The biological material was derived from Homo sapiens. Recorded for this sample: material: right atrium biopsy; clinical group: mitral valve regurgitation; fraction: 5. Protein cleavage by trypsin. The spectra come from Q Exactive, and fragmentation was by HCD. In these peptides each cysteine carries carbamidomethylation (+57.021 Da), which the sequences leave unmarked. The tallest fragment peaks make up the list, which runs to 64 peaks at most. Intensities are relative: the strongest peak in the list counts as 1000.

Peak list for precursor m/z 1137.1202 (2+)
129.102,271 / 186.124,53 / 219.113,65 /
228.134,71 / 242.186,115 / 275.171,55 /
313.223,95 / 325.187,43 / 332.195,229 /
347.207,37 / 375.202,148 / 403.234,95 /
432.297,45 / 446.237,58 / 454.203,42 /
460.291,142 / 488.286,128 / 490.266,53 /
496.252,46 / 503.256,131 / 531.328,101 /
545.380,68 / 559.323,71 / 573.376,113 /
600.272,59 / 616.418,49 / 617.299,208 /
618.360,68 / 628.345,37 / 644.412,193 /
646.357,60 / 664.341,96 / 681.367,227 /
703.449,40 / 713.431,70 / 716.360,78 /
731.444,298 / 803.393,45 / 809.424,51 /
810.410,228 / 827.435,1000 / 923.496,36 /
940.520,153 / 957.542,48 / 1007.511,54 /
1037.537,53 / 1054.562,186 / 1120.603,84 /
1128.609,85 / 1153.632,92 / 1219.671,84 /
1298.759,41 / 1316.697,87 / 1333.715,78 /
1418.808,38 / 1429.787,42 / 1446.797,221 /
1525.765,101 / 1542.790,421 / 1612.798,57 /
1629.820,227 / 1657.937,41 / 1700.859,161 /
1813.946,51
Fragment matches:
mz,ion
827.44,y8
1542.79,y14
731.44,b7
332.20,y3
810.41,y8-NH3
1629.82,y15
1446.80,b13
617.30,y6
644.41,b6
1054.56,y10
1700.86,y16
940.52,y9
460.29,b4
503.26,y5
242.19,b2
573.38,b5
1525.77,y14-NH3
403.23,AFLA internal
313.22,b3
1153.63,y11
1316.70,y12
1128.61,p-NH3²⁺
1120.60,b10
1219.67,b11
716.36,PEYVNL internal
1333.72,b12
228.13,NL internal
713.43,b7-H2O
545.38,a5
219.11,AF internal
600.27,y6-NH3
446.24,y4
1612.80,y15-NH3
275.17,y2
490.27,YVNL internal
186.12,GK internal
1037.54,y10-NH3
1813.95,y17
616.42,a6
957.54,b9
496.25,PINGN internal
432.30,a4
325.19,NLP internal
703.45,a7
1418.81,a13
347.21,KAF internal
923.50,y9-NH3
Top candidate: LKAFLASPEYVNLPINGNGKQ (almost certain)
Mods: none
Theoretical neutral mass: 2272.2216 Da
Precursor mass error: +1.9 ppm
Bond coverage: 16 of 20
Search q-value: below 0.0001
Source protein: Glutathione S-transferase P (GSTP1, P09211)
Protein positions: 190-210
Measured neutral mass: 2272.226 Da